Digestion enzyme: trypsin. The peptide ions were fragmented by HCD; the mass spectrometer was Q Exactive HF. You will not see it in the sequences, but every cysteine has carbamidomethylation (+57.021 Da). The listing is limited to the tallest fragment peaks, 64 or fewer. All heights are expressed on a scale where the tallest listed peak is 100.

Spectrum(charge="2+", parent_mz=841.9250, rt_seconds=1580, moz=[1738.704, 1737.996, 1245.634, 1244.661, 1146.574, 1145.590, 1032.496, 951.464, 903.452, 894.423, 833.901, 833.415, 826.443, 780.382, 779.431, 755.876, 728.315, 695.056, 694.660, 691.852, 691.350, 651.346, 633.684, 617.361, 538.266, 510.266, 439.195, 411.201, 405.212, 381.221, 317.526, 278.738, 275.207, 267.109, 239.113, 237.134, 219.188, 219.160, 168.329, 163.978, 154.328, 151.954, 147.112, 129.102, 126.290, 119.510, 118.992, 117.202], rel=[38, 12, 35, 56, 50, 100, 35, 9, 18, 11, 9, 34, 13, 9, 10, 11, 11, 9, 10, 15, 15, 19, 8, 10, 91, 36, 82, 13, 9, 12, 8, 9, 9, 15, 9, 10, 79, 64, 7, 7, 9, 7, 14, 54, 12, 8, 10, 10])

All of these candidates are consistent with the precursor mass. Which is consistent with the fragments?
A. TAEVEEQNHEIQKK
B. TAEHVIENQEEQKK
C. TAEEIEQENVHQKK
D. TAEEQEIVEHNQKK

B fits best. The counts of b and y ions that match are 4 for A, 13 for B, 4 for C and 4 for D.

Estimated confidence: 99%
Fragment ions:
- y9+, 1145.590
- b5+, 538.266
- b4+, 439.195
- y10+, 1244.661
- y1-H2O+, 129.102
- a5+, 510.266
- y8+, 1032.496
- prec-NH3++, 833.415
- b6+, 651.346
- y7+, 903.452
- internal-EH, 267.109
- y11++ isotope, 691.852
- y11++, 691.350
- y1+, 147.112
- a4+, 411.201
- y12++, 755.876
- b8+, 894.423
- internal-HV, 237.134
- b7+, 780.382
- y2+, 275.207
- internal-EH-CO, 239.113